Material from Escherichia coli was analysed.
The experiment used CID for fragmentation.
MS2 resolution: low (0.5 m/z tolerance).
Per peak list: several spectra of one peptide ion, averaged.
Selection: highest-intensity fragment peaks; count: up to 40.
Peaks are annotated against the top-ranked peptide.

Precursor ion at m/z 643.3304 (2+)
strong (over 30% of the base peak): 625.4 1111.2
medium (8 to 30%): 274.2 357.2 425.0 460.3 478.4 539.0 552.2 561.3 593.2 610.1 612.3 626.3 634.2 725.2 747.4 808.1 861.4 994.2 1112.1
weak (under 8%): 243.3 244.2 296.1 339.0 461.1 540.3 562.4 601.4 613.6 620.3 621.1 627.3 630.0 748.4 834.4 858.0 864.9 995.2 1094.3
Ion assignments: y2 +VR 274.2, y3 +W 460.3, y4 +T 561.3, y6 +VS 747.4, y7 +N 861.4, y9^2+ +LE 552.2, b3 +Q[-17.0265]AL 296.1, b4 +E 425.0, b5 +N 539.0, b7 +VS 725.2, b10 +TWV 1111.2, b6-H2O 620.3, precursor-H2O^2+ 634.2, y3 isotope 461.1, y4 isotope 562.4, y6 isotope 748.4, b10 isotope 1112.1
Rank 1: Q[-17.0265]ALENVSTWVR
Certainty: 0.99
Could also be: none
Mods: cyclisation to pyroglutamate on Q1
Theoretical neutral mass: 1284.6463 Da
Explained intensity: 48%
Organism: Escherichia coli
Residues the ladder does not order: Q1-A2, V6-S7